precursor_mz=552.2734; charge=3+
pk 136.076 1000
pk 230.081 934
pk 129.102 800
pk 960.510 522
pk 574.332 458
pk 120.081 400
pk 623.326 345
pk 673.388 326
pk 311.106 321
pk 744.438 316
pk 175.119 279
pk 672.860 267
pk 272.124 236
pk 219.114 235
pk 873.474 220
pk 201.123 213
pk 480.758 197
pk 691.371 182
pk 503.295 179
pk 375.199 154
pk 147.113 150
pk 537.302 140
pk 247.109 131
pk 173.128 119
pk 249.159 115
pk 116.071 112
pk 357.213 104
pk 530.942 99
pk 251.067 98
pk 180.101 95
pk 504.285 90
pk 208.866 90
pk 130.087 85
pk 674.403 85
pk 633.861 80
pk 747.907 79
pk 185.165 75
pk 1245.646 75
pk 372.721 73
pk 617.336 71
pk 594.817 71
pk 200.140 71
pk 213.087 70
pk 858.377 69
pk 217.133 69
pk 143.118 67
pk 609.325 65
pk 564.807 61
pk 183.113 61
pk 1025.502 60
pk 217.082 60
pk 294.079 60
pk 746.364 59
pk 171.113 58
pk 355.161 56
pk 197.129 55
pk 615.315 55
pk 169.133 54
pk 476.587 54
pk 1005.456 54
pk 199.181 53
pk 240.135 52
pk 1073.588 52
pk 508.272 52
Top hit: YM[Oxidation]VGDISEAVAKAER (99%)
Mods: oxidation on M2
Elemental formula: C70H115N19O25S
Backbone bonds with an ion: 11 of 14
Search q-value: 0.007
Cleavage: one end was not made by the enzyme
Interpreted peaks:
136.076	imm. Y
143.118	AV-CO internal
171.113	AV internal
173.128	IS-CO internal
175.119	y1
183.113	IS-H2O internal
200.140	AK internal
201.123	IS internal
217.082	SE internal
247.109	b2-CH4SO
272.124	VGD internal
311.106	b2
372.721	y7²⁺
375.199	y3
480.758	y9²⁺
503.295	y4
530.942	precursor-CH4SO³⁺
537.302	y10²⁺
574.332	y5
594.817	y11²⁺
623.326	y12²⁺
672.860	y13²⁺
744.438	y7
873.474	y8
960.510	y9
1073.588	y10
1245.646	y12

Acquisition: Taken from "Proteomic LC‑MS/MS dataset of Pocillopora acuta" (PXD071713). Sample origin: Pocillopora acuta. Recorded for this sample: material: whole larvae (pool of 10); time: planula larva. Digestion of the proteins employed trypsin. Data were collected with HCD fragmentation on Q Exactive HF.